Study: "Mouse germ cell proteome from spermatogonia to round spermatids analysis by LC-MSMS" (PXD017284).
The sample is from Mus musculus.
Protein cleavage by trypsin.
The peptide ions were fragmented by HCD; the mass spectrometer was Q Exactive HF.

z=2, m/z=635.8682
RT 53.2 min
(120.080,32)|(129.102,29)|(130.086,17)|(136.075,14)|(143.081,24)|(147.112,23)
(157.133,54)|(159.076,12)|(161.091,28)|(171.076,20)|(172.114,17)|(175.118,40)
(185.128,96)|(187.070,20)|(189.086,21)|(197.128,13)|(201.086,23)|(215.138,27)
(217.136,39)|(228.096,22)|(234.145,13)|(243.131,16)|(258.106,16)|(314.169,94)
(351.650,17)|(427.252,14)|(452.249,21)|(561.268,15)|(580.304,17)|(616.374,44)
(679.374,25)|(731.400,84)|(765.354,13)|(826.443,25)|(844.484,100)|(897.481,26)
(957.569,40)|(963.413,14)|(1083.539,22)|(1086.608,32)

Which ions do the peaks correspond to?
y7	844.484
b2	185.128
b3	314.169
y6	731.400
a2	157.133
y5	616.374
y1	175.118
y8	957.569
y9	1086.608
EI-28 internal	215.138
AE internal	201.086
DA internal	187.070
EI internal	243.131
b4	427.252
DA-28 internal	159.076

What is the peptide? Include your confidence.
1) LAEIIDAELKR, very strong
Further peaks fit a co-eluting peptide: STGEAFVQFASK, 2+, precursor 636.31. Ions: y1 147.112, b2 189.086, y2 234.145, y4 452.249, y5 580.304, y6 679.374, y7 826.443, y8 897.481, y10 1083.539